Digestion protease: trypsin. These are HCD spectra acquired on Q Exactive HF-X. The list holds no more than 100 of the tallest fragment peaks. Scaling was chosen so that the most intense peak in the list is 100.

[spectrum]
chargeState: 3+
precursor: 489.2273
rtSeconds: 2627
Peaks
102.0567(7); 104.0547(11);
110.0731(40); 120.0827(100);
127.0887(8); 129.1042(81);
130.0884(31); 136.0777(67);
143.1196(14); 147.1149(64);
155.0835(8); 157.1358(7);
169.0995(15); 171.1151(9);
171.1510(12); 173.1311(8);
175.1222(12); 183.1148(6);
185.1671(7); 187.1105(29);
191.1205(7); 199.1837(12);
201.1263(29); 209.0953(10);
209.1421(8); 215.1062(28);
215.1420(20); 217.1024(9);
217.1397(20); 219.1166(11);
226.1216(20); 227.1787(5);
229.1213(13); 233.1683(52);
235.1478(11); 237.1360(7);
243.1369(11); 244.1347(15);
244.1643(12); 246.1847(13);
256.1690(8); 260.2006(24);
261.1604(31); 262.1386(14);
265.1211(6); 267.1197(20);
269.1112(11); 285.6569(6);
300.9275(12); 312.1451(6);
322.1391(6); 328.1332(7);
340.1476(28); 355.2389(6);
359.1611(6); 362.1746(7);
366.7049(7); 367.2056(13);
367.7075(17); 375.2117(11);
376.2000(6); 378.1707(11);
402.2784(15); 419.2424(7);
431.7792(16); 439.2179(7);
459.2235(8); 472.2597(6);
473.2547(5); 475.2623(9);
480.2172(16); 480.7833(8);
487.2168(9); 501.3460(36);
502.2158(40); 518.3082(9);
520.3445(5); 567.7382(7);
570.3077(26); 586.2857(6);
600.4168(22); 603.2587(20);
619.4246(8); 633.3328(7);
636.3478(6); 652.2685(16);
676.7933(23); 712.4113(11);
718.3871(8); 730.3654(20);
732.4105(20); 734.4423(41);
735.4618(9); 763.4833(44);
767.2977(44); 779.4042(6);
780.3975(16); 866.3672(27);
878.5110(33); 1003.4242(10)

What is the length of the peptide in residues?
It contains 13 residues.

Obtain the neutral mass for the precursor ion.
1464.660 Da, which is the difference m/z − 1.00728 multiplied by 3.

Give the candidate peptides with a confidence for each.
* LFAMHVN[Deamidated]GDSMDK, probability 0.99

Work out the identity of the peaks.
104.0547 → immonium M
110.0731 → immonium H
120.0827 → immonium F
129.1042 → y1-H2O
130.0884 → y1-NH3
147.1149 → y1
233.1683 → a2
244.1347 → y2-H2O
261.1604 → b2
262.1386 → y2
340.1476 → int AMH
439.2179 → int AMHV
480.2172 → y4
487.2168 → int FAMH
502.2158 → y9++
567.7382 → y10++
603.2587 → y11++
652.2685 → y6
676.7933 → y12++
767.2977 → y7
866.3672 → y8
1003.4242 → y9